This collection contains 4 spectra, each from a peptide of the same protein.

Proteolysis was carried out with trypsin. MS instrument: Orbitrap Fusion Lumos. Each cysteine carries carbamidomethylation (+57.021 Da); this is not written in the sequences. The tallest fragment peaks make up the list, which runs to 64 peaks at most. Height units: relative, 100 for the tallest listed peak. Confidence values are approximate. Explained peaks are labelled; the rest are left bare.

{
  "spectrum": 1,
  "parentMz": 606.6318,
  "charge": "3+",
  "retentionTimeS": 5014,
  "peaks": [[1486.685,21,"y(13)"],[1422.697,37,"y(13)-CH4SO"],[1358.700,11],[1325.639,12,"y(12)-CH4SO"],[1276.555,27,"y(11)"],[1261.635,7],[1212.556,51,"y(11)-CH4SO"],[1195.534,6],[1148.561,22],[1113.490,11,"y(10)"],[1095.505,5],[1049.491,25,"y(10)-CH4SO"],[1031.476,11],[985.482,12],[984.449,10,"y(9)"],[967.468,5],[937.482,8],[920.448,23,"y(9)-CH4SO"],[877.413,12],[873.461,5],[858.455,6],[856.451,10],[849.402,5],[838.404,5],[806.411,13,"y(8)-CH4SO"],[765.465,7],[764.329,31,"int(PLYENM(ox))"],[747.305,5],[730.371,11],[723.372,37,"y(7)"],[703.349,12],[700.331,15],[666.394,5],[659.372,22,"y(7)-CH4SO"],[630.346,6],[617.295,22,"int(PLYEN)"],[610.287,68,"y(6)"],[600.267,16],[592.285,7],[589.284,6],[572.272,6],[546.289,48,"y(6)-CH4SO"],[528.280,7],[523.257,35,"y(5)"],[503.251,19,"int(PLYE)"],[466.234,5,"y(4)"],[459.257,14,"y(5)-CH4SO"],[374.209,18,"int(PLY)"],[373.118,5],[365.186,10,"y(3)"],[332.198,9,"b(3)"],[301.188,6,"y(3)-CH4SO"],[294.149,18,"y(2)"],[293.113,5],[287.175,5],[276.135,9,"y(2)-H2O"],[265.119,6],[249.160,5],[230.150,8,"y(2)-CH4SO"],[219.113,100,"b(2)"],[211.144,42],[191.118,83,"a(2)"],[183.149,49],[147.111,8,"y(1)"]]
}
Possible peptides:
1. AFIPLYENM(ox)LSGTAM(ox)K | high, 99%
Probably co-isolated: KGVNLPGVPVDLPAVSEK/3 at m/z 607.02, with y(6) 630.346, b(7) 666.394, b(8) 765.465, y(8) 858.455

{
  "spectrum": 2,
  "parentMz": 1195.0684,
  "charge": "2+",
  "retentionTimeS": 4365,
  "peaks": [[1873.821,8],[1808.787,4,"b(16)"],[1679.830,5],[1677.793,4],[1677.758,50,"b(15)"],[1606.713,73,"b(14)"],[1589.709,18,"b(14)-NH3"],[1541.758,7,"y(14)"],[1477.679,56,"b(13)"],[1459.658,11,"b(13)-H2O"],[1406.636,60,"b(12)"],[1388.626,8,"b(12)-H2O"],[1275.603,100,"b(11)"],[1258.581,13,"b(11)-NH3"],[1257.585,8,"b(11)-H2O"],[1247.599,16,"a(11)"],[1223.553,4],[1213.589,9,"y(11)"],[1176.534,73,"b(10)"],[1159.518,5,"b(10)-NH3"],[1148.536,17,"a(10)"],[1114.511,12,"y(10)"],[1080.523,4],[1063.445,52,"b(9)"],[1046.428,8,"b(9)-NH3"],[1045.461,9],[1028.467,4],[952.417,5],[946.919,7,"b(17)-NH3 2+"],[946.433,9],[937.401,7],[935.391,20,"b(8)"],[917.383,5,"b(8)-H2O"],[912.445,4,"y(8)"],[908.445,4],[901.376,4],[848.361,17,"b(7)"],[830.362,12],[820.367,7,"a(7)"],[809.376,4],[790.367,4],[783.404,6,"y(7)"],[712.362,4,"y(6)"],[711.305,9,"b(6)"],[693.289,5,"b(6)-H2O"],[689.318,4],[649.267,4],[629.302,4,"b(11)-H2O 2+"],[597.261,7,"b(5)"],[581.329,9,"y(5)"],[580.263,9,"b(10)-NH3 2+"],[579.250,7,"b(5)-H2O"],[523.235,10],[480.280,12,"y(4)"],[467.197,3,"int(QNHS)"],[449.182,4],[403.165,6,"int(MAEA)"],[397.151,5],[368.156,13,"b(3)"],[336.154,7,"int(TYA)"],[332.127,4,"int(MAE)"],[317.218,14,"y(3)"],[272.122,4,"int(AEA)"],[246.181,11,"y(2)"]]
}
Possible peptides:
1. TEHTQNHSQIVMAEAMTYAVK | high, 99%

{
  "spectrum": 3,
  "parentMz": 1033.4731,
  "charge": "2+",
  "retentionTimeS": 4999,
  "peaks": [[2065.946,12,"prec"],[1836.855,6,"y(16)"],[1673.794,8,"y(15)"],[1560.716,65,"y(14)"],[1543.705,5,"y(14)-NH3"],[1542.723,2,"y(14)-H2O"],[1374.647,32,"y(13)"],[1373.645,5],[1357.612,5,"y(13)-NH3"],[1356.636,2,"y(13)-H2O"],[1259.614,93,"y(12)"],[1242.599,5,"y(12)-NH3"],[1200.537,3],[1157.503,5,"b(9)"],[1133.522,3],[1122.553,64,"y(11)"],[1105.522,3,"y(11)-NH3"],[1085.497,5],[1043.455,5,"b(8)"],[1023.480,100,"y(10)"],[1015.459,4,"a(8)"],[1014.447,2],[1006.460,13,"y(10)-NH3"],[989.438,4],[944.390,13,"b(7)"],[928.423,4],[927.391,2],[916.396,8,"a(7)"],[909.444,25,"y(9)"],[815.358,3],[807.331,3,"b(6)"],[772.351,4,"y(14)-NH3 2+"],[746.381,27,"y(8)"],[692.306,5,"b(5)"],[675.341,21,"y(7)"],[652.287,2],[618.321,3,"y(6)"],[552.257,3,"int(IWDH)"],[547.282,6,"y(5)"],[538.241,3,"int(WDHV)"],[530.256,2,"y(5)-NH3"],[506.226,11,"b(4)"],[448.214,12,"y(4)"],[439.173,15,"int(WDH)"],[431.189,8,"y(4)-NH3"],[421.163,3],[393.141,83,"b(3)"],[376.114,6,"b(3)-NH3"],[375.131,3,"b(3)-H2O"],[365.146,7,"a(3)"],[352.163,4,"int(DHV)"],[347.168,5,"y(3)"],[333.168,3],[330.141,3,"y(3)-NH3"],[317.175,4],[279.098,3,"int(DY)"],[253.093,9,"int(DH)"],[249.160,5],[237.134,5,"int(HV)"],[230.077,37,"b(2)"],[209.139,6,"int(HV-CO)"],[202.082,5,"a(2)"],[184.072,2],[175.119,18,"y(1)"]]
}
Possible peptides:
1. NDYIWDHVNYAGAVTGDR | high, 99%

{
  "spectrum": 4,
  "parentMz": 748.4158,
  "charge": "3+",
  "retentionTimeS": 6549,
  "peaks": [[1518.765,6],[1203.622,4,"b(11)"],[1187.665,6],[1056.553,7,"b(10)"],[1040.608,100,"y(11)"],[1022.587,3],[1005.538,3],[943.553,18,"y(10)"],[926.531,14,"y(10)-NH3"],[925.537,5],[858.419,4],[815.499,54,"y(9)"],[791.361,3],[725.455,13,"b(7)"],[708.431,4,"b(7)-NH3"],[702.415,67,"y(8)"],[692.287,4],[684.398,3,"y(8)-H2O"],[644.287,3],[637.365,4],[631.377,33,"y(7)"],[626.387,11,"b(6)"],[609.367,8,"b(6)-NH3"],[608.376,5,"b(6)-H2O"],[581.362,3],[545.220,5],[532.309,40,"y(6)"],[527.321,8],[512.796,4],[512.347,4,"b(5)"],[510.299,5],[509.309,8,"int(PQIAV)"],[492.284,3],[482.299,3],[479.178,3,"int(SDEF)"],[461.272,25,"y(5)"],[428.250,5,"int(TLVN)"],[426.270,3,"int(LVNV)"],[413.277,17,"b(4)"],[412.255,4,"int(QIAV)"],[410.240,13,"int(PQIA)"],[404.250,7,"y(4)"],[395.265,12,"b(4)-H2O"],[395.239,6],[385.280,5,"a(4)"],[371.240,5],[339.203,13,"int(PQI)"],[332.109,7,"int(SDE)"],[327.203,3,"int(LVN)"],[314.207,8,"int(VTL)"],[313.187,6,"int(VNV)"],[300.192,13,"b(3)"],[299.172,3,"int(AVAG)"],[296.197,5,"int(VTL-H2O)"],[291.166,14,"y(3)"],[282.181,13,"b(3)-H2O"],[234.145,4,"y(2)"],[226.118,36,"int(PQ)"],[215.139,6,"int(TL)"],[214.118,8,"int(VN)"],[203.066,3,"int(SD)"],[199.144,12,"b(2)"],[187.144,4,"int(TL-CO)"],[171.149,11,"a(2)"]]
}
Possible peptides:
1. VVTLVNVSDEFPQIAVAGLGSK | high, 99%

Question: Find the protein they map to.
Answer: Cytosol aminopeptidase (g.23098, A0A1B6G7K8, Cuerna arida).

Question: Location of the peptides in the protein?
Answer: VVTLVNVSDEFPQIAVAGLGSK (78-99), AFIPLYENMLSGTAMK (317-332), TEHTQNHSQIVMAEAMTYAVK (346-366), NDYIWDHVNYAGAVTGDR (397-414).

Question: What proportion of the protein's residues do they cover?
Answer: The covered part amounts to 77 of 524 residues (15%).